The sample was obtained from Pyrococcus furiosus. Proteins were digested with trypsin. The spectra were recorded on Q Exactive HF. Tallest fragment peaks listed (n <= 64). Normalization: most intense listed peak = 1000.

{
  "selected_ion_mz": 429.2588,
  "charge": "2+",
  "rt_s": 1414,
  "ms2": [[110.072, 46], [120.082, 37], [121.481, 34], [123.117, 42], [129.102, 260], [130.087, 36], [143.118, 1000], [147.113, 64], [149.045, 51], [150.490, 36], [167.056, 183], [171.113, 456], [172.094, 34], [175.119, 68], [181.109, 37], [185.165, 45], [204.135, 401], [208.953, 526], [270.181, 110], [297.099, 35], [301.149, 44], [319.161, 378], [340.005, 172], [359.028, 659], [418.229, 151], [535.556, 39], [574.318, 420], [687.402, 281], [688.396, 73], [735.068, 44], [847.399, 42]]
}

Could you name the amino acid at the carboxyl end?
K, lysine.

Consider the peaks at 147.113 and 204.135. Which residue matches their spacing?
Subtraction gives 57.022, which matches the residue mass of glycine (G) (57.021).

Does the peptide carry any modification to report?
The answer is no.

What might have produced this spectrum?
AVIGVVDGK - 0.99

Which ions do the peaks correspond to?
y1: 147.113
y2: 204.135
y3: 319.161
y4: 418.229
y6: 574.318
y7: 687.402
b2: 171.113
y1-H2O: 129.102
y1-NH3: 130.087
y3-H2O: 301.149
a2: 143.118
internal-VIG: 270.181

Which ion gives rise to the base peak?
m/z 143.118 = a2; the first 2 residues (AV), charge 1+, minus CO.

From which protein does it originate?
Adenosine monophosphate-protein transferase (PF0248, Q8U447), residues 128 to 136.